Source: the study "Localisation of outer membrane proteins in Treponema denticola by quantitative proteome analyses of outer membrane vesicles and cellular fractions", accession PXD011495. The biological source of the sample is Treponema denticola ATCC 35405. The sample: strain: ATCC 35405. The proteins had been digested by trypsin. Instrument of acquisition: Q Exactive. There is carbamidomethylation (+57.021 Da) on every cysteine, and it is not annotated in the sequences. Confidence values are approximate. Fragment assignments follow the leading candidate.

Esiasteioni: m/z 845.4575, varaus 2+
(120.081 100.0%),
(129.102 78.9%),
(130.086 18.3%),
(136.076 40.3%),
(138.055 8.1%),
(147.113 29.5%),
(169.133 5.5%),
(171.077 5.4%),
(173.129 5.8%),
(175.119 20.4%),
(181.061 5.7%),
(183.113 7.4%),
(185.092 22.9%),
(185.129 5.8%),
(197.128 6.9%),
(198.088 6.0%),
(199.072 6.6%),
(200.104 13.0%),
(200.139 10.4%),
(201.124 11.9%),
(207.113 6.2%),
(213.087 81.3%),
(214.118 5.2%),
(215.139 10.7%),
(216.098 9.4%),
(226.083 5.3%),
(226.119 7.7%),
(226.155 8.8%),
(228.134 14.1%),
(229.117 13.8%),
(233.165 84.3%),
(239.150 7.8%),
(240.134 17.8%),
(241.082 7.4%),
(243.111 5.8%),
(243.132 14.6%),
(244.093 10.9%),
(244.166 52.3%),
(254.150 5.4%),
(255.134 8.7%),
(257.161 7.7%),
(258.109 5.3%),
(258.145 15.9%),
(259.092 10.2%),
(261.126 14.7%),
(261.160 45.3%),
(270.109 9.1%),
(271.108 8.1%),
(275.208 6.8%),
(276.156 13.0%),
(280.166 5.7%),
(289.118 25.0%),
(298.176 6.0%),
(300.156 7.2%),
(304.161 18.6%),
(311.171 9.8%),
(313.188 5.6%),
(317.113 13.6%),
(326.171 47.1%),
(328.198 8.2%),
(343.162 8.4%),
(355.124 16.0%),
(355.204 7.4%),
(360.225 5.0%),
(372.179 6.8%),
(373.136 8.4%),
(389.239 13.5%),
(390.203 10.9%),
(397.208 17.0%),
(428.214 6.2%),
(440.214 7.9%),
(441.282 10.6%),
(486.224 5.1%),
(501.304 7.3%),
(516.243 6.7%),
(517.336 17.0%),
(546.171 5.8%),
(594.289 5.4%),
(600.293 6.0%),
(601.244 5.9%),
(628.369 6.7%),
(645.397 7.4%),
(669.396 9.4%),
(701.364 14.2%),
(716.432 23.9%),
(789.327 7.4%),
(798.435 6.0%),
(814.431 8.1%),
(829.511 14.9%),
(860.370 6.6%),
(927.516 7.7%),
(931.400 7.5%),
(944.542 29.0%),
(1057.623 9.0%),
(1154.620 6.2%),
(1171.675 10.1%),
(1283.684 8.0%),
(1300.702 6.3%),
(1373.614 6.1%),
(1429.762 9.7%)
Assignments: F immonium at 120.08 | y1-H2O at 129.10 | y1-NH3 at 130.09 | y1 at 147.11 | a2 at 233.17 | y2-H2O at 258.15 | b2 at 261.16 | y2 at 276.16 | int(DIA) at 300.16 | int(IAQ) at 313.19 | int(AQK) at 328.20 | int(NID) at 343.16 | int(EEN-H2O) at 355.12 | int(LEE) at 372.18 | int(EEN) at 373.14 | y3 at 389.24 | b3 at 390.20 | int(DIAQ) at 428.21 | int(IAQK) at 441.28 | y4 at 517.34 | y5-NH3 at 628.37 | y5 at 645.40 | y6 at 716.43 | y7 at 829.51 | y8-NH3 at 927.52 | y8 at 944.54 | y9 at 1057.62 | y10 at 1171.68 | y11 at 1300.70 | y12 at 1429.76
Proposed peptide: FLEENIDIAQKIEK (99%)
Modified residues: none
Elemental formula: C76H124N18O25
Precursor mass error: +1.2 ppm
Share of listed intensity explained: 43%
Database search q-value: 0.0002
Organism: Treponema denticola
Measured neutral mass: 1688.900 Da
Stretches of unproven order: F1-L2